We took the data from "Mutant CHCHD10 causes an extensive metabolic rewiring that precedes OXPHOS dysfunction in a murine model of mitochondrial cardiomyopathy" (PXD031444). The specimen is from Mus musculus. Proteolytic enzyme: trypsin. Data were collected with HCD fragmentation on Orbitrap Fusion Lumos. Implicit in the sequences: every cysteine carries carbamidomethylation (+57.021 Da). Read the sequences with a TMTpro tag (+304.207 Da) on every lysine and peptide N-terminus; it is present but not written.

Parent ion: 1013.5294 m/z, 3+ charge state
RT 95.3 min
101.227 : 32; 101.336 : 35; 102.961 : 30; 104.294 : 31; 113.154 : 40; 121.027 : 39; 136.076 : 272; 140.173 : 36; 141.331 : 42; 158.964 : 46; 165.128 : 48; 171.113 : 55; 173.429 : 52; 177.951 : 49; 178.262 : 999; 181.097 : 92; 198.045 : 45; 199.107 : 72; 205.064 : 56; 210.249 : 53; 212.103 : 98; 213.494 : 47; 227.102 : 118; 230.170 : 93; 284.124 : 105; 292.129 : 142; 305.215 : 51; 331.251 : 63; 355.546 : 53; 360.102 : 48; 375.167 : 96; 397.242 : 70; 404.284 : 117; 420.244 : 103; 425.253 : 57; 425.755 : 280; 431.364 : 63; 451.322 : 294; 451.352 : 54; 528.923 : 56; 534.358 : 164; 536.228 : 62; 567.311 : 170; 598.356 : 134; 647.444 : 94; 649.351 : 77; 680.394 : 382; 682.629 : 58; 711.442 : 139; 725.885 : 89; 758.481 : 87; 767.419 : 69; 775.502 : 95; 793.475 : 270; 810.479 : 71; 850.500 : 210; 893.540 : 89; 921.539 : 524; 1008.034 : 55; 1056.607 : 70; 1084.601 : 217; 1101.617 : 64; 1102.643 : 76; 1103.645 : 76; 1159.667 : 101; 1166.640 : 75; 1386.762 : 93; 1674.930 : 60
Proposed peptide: DFLLGAYQTEFPEGPTEQLM[+15.9949]K
Est. probability: 99%
Formula: C126[13C]14H214N26[15N]4O42S; Theoretical neutral mass: 3037.5604 Da; Precursor error: +2.0 ppm; Bond coverage: 11 of 20; Protein: Bifunctional epoxide hydrolase 2 (Ephx2, P34914); Precursor neutral mass: 3037.566 Da; Order taken from the database: Q8-G14, P15-Q18
Assignments:
* 451.322 = y1
* 598.356 = y2
* 711.442 = y3
* 1166.640 = y7
* 420.244 = b1
* 567.311 = b2
* 680.394 = b3
* 793.475 = b4
* 850.500 = b5
* 921.539 = b6
* 1084.601 = b7
* 534.358 = y2-CH4SO
* 647.444 = y3-CH4SO
* 775.502 = y4-CH4SO
* 1102.643 = y7-CH4SO
* 1159.667 = y8-CH4SO
* 893.540 = a6
* 1056.607 = a7
* 284.124 = PEG internal
* 292.129 = GAY internal
* 136.076 = imm(Y)
* 305.215 = intact tag
* 1103.645 = y7-CH4SO M+1